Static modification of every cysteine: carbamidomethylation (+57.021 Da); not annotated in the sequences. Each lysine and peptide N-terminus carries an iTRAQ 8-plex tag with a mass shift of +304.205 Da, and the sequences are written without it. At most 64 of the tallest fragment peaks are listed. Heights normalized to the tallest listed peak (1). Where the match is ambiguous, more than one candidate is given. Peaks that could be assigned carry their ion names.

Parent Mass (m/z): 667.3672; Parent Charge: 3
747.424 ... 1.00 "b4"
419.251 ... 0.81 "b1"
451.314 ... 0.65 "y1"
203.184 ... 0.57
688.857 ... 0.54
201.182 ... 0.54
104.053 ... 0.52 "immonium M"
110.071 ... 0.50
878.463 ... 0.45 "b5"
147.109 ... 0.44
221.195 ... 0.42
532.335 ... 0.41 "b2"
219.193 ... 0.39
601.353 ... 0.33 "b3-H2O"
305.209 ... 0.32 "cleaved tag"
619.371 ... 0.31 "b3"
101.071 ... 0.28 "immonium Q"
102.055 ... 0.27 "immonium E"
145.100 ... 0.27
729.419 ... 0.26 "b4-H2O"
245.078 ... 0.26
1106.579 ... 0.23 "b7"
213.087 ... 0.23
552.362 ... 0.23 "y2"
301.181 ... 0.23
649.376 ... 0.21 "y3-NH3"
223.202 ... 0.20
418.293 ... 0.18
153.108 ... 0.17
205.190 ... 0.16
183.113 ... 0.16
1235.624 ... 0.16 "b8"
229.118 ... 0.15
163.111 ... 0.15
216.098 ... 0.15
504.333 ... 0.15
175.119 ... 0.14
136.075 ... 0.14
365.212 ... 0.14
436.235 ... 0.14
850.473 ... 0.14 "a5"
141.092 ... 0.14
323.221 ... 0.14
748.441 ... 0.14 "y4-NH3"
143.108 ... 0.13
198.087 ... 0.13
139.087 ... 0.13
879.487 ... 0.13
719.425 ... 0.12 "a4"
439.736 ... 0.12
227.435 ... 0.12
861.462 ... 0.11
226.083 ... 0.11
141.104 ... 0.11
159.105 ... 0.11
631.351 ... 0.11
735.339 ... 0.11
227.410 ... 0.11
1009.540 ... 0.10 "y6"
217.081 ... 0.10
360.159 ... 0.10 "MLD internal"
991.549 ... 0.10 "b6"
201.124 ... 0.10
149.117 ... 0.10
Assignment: NLSQMLDEVNTK
Estimated confidence: 0.99
Calculated monoisotopic mass: 1999.0869 Da
Mass error: -3.6 ppm
Intensity explained: 46%
Residues whose order the peaks leave open: V9-N10

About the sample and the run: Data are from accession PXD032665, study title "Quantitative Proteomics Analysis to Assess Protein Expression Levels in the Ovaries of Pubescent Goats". Source species: Capra hircus. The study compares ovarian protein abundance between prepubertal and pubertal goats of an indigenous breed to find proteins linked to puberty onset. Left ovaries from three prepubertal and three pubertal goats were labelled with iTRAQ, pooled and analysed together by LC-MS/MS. The sample: strain: Anhui white goat; material: ovary; itraq mix: prepubertal and pubertal ovaries. Digestion protease: trypsin. Data acquired on Q Exactive HF.